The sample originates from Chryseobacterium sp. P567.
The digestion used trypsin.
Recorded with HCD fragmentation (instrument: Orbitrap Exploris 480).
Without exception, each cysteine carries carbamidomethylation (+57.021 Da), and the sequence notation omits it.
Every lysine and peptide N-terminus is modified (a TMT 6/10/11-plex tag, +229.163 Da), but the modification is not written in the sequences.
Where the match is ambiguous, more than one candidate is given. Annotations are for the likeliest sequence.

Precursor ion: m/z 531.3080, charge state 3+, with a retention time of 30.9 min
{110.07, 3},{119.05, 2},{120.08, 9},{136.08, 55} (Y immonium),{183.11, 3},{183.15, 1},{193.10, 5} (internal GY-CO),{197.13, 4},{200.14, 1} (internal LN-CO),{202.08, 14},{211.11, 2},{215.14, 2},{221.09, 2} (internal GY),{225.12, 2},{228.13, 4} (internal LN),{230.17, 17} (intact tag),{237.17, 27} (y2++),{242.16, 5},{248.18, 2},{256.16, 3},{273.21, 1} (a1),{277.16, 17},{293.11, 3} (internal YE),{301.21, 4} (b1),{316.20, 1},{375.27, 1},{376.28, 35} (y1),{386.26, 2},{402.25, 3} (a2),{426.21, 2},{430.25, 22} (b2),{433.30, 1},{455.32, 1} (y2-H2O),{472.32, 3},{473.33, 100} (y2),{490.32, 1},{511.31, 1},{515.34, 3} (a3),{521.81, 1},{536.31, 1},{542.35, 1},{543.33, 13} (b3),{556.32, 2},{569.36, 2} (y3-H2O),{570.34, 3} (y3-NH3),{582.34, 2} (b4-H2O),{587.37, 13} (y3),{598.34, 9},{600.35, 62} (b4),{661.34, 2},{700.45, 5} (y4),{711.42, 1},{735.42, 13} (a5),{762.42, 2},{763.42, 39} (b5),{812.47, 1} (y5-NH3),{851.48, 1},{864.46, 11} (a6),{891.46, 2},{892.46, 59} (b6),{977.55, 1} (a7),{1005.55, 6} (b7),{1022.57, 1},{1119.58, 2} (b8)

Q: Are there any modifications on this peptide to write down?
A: None.

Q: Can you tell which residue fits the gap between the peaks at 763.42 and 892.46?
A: The distance between the peaks is 129.04, which fits the residue mass of glutamate (E), 129.04.

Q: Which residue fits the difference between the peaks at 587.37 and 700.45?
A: A gap of 113.08 fits leucine or isoleucine (L/I), residue mass 113.08.

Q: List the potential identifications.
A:
* AEIGYELNPK - 0.99

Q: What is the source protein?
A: N-acetyltransferase (EU348_18800, A0A411DRW2, Chryseobacterium indologenes), residues 93 to 102.